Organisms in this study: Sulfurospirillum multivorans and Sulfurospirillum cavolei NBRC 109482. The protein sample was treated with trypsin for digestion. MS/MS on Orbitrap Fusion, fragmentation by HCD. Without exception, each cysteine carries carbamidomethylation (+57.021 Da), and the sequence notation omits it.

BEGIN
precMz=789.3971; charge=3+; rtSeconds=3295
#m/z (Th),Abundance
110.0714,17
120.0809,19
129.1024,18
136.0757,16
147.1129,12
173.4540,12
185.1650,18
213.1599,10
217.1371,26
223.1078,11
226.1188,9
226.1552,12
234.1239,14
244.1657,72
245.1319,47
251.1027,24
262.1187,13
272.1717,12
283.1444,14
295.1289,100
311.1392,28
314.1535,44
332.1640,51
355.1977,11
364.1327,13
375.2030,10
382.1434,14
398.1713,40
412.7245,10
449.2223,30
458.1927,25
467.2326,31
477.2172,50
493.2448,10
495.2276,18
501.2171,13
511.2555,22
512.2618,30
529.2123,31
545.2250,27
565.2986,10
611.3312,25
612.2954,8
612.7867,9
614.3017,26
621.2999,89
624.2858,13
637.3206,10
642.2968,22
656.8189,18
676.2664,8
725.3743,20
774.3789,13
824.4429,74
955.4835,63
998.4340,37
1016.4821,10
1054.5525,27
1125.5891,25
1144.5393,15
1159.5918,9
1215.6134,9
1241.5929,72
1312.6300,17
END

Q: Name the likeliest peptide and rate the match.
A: NFLHVNVMVAPGANQHTYEPK
ID confidence: high

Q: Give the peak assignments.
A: y(1) 147.1129 | y(2) 244.1657 | y(5) 637.3206 | y(6) 774.3789 | y(8) 1016.4821 | y(10) 1144.5393 | y(11) 1241.5929 | y(11)++ 621.2999 | y(12) 1312.6300 | y(12)++ 656.8189 | b(2) 262.1187 | b(3) 375.2030 | b(4) 512.2618 | b(5) 611.3312 | b(6) 725.3743 | b(7) 824.4429 | b(7)++ 412.7245 | b(8) 955.4835 | b(9) 1054.5525 | b(10) 1125.5891 | y(1)-H2O 129.1024 | y(2)-H2O 226.1552 | y(3)-H2O 355.1977 | y(11)-H2O++ 612.2954 | y(11)-NH3++ 612.7867 | a(2) 234.1239 | internal APG 226.1188 | Imm-H 110.0714 | Imm-F 120.0809 | Imm-Y 136.0757

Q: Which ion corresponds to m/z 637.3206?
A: It is y(5) at m/z 637.3206: the last 5 residues (TYEPK), charge 1+.

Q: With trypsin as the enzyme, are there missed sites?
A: The peptide contains none.

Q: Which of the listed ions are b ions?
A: b2, b3, b4, b5, b6, b7, b8, b9 and b10.

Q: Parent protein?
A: Manganese/zinc/iron chelate uptake transporter (MZT) family, periplasmic-binding protein (SMUL_0188, A0AA86DYA4, Sulfurospirillum multivorans), residues 39 to 59.